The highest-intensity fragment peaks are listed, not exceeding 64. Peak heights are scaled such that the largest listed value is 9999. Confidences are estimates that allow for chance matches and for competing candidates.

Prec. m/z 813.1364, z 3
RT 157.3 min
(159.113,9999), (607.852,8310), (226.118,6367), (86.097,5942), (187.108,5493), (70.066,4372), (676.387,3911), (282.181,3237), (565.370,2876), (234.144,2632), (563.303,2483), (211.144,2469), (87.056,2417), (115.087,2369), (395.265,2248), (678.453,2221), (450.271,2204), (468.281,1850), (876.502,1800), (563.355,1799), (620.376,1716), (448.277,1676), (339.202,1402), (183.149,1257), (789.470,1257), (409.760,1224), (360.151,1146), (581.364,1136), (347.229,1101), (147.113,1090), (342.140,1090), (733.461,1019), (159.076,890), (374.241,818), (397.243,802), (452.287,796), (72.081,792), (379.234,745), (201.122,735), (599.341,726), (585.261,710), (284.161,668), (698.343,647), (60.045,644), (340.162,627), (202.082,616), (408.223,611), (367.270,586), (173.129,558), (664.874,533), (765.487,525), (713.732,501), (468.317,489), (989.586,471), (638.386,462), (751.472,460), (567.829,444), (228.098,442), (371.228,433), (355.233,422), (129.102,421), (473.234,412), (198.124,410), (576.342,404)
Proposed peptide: SVPLALGLISASNPQLSILDTLSK, probability 99%
Mods: none; Calculated monoisotopic mass: 2436.3839 Da; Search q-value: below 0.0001; From protein: 26S proteasome regulatory subunit RPN1 (CNAG_07863, J9W0R4); Organism: Cryptococcus neoformans; Measured neutral mass: 2436.387 Da; Stretches of unproven order: S1-V2, I9-S12, P14-Q15
Annotation: [(147.113, "y1"), (234.144, "y2"), (347.229, "y3"), (448.277, "y4"), (563.303, "y5"), (676.387, "y6"), (789.470, "y7"), (876.502, "y8"), (989.586, "y9"), (607.852, "y11^2"), (664.874, "y12^2"), (187.108, "b2"), (284.161, "b3"), (397.243, "b4"), (468.281, "b5"), (581.364, "b6"), (638.386, "b7"), (751.472, "b8"), (129.102, "y1-18"), (599.341, "y11-17^2"), (379.234, "b4-18"), (450.271, "b5-18"), (563.355, "b6-18"), (620.376, "b7-18"), (733.461, "b8-18"), (60.045, "a1"), (159.113, "a2"), (159.076, "internal SA"), (173.129, "internal IS-28"), (183.149, "internal PL-28"), (198.124, "internal PQ-28"), (201.122, "internal IS"), (202.082, "internal SN"), (211.144, "internal PL"), (226.118, "internal PQ"), (282.181, "internal PLA"), (339.202, "internal PQL"), (340.162, "internal NPQ"), (355.233, "internal LALG"), (360.151, "internal SASN"), (371.228, "internal GLIS"), (395.265, "internal PLAL"), (452.287, "internal PLALG"), (565.370, "internal PLALGL"), (70.066, "imm. P"), (72.081, "imm. V"), (86.097, "imm. L/I"), (87.056, "imm. N")]

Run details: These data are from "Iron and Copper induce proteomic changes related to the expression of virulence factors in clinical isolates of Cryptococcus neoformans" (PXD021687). Organism: Cryptococcus neoformans VNI. The study asks how combined iron and copper exposure changes the cytoplasmic proteome of two clinical isolates of Cryptococcus neoformans var. grubii VNI with high and low pathogenicity. Each isolate was grown in minimal medium with or without 50 µM iron plus 500 µM copper, in four biological replicates, and the conditions were compared by label-free quantitative proteomics. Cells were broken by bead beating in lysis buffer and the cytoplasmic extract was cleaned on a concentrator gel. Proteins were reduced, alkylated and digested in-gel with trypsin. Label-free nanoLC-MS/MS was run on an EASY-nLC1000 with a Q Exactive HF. Sample details: strain: clinical isolate 2807 (VNI); material: cytoplasmic protein extract of yeast cells; medium: minimal medium. Digest: trypsin. MS used: Q Exactive HF.